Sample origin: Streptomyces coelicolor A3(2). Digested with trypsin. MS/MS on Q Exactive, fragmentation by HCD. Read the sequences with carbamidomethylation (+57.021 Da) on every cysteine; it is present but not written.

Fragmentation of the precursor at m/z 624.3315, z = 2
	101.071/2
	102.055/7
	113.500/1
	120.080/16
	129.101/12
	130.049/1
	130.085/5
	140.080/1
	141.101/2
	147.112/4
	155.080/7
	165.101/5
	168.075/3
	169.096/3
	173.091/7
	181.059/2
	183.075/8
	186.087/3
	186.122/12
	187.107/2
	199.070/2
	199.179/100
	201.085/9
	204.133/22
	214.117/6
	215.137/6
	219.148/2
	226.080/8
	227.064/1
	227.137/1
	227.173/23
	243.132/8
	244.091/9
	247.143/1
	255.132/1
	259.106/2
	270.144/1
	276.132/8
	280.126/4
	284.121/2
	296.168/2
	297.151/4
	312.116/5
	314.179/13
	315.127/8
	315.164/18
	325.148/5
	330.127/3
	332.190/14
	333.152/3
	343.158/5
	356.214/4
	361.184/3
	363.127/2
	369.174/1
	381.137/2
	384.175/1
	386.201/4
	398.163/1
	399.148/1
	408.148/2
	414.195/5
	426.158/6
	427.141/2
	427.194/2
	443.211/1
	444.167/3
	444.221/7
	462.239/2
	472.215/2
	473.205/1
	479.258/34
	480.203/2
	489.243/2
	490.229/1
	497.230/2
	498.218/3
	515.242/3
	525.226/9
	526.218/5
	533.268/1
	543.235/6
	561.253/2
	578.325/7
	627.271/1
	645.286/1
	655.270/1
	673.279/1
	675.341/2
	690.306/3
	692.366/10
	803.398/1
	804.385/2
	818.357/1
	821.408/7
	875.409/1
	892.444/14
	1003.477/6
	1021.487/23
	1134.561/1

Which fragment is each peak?
101.071: imm. Q, 102.055: imm. E, 120.080: imm. F, 129.101: y1-H2O, 130.085: y1-NH3, 147.112: y1, 173.091: internal-EA-CO, 183.075: internal-EA-H2O, 186.087: internal-QG, 186.122: y2-H2O, 187.107: y2-NH3, 199.179: a2, 201.085: internal-EA, 204.133: y2, 214.117: internal-NV, 215.137: internal-IE-CO, 219.148: internal-VF-CO, 226.080: internal-EN-H2O, 227.173: b2, 243.132: internal-IE, 244.091: internal-EN, 247.143: internal-VF, 276.132: internal-FQ, 312.116: internal-EAE-H2O, 314.179: y3-H2O, 315.127: internal-AEN, 315.164: y3-NH3, 325.148: internal-ENV-H2O, 330.127: internal-EAE, 332.190: y3, 333.152: internal-FQG, 343.158: internal-ENV, 356.214: b3, 361.184: internal-NVF, 414.195: internal-AENV, 443.211: internal-IEAE, 444.167: internal-EAEN, 479.258: y4, 489.243: internal-NVFQ, 490.229: internal-ENVF, 578.325: y5, 675.341: y6-NH3, 692.366: y6, 803.398: y7-H2O, 804.385: y7-NH3, 821.408: y7, 892.444: y8, 1003.477: y9-H2O, 1021.487: y9, 1134.561: y10

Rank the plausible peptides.
LIEAENVFQGK (0.99)

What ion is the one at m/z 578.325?
m/z 578.325 is y5: the last 5 residues (VFQGK), charge 1+.

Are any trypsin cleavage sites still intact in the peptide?
Count: 0.

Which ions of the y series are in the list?
y1, y2, y3, y4, y5, y6, y7, y8, y9 and y10.

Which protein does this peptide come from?
Phosphoglycerate mutase (SCO4470, Q9F2R9), residues 92 to 102.